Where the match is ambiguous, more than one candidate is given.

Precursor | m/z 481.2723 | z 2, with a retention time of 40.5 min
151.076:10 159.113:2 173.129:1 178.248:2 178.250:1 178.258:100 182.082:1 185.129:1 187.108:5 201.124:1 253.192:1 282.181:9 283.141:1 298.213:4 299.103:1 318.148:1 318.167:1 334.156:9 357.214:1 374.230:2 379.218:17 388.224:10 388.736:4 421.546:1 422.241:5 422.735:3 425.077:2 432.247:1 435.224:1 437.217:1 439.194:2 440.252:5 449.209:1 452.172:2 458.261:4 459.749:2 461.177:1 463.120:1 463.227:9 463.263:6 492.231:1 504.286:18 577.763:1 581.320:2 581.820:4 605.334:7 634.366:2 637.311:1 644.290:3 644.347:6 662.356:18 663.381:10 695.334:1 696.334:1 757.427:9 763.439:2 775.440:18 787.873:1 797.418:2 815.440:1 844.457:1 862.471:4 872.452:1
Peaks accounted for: 504.286 y4, 605.334 y5, 662.356 y6, 775.440 y7, 388.224 y7^2, 862.471 y8, 187.108 b2, 357.214 b4, 458.261 b5, 815.440 b8, 644.347 y6-H2O, 757.427 y7-H2O, 379.218 y7-H2O^2, 844.457 y8-H2O, 422.735 y8-H2O^2, 282.181 b3-H2O, 440.252 b5-H2O, 797.418 b8-H2O, 159.113 a2, 173.129 int(SL-CO), 201.124 int(SL)
First choice: VSLGTPIM[Oxidation]K (99%)
Mods: oxidation on M8
Chemical formula: C42H76N10O13S
Calculated mass: 960.5314 Da
Precursor error: -1.4 ppm
Cleavages seen: 6 of 8
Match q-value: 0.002
From protein: Protein ECT2 (ECT2, Q9H8V3)
Position in protein: 231-239
Neutral mass: 960.530 Da

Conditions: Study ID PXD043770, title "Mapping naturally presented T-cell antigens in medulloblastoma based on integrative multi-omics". Sample origin: Homo sapiens. Sample conditions: material: brain tumor tissue; clinical group: medulloblastoma; extract: HLA class I immunoprecipitation (W6/32). These peptides were analyzed without prior protease digestion. MS instrument: Orbitrap Fusion Lumos | fragmentation: CID.